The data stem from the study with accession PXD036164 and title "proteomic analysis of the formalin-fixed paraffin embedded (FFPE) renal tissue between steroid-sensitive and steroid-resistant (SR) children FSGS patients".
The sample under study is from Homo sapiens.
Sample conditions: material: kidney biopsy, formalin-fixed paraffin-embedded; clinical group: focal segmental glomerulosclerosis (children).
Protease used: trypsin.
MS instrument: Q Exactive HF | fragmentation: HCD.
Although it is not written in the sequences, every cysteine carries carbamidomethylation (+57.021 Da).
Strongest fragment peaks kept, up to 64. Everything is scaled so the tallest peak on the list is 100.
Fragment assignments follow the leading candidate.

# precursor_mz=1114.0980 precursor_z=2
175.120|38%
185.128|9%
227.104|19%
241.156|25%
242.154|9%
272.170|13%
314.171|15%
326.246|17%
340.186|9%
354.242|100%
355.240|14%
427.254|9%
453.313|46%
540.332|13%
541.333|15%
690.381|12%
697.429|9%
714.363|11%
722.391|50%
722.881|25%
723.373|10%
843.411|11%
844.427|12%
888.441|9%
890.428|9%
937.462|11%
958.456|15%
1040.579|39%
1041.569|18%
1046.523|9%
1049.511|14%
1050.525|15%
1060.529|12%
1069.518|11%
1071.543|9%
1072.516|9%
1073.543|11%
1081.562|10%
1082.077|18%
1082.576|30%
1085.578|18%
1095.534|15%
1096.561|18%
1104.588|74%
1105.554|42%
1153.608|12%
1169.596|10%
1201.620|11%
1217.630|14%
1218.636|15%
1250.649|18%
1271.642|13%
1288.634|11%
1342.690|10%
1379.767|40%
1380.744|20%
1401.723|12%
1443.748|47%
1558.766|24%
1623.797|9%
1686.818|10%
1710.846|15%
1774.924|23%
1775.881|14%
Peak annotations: {"541.333": "y5", "697.429": "y6", "1104.588": "y9", "1443.748": "y12", "722.391": "y12^2", "1558.766": "y13", "844.427": "y14^2", "937.462": "y16^2", "241.156": "b2", "354.242": "b3", "453.313": "b4", "540.332": "b5", "1686.818": "b14", "427.254": "y4-17", "1379.767": "y12-64", "1041.569": "y18-18^2", "326.246": "a3", "1105.554": "p-17^2", "227.104": "int. PE", "340.186": "int. PEL"}
Call: [Formyl]-VLIVSEDPELPYM[Oxidation]RPPLSK
Probability: 70%
Close rivals: [Formyl]-VLIVSEDPELP[Oxidation]YMRPPLSK, 20%
The peaks do not settle the modification site.
Protein's organism: Homo sapiens
Precursor neutral mass: 2226.181 Da